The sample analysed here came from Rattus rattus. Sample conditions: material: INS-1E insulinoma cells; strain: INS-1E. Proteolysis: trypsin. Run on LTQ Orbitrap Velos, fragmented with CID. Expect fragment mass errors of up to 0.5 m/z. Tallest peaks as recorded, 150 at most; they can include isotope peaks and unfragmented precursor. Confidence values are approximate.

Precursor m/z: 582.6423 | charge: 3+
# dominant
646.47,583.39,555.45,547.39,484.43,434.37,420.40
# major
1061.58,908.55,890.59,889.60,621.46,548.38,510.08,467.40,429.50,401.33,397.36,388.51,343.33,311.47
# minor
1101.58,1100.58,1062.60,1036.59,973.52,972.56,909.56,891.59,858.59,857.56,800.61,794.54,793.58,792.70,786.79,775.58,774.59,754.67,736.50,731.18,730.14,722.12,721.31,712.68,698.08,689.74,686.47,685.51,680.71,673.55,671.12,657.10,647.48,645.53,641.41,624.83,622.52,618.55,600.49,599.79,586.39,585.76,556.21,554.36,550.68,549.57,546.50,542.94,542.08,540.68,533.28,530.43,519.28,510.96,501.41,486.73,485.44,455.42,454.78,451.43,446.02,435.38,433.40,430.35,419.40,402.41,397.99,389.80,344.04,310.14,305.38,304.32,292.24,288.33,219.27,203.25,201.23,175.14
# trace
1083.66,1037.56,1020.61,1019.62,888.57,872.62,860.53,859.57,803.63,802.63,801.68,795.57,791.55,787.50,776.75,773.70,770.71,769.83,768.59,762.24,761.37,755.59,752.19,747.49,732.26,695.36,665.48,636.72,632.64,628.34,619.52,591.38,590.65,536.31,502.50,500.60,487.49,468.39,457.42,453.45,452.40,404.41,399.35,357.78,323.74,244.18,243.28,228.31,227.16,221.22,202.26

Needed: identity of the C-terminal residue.
Arginine, symbol R.

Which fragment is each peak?
175.14 [y1+] | 288.33 [y2+] | 401.33 [y3+] | 548.38 [y4+] | 685.51 [y5+] | 343.33 [y5++] | 857.56 [y7+] | 429.50 [y7++] | 972.56 [y8+] | 1100.58 [y9+] | 600.49 [y10++] | 434.37 [b1+] | 547.39 [b2+] | 646.47 [b3+] | 774.59 [b4+] | 889.60 [b5+] | 1061.58 [b7+] | 599.79 [b8++] | 673.55 [b9++] | 730.14 [b10++] | 786.79 [b11++] | 420.40 [y7-H2O++] | 402.41 [y3+ M+1] | 435.38 [b1+ M+1] | 549.57 [y4+ M+1] | 647.48 [b3+ M+1] | 686.47 [y5+ M+1] | 775.58 [b4+ M+1] | 858.59 [y7+ M+1] | 890.59 [b5+ M+1] | 973.52 [y8+ M+1] | 1062.60 [b7+ M+1] | 1101.58 [y9+ M+1]

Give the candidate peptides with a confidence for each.
[+304.2054]-EIVQDGDHM[+15.9949]IIR (99%)

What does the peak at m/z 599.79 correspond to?
The peak at m/z 599.79 belongs to b8++, i.e. the first 8 residues (EIVQDGDH), charge 2+.

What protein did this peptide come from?
Retinol-binding protein 1 (Rbp1, P02696, Rattus norvegicus), residues 42 to 53.

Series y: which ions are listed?
y1, y2, y3, y4, y5, y7, y8, y9 and y10.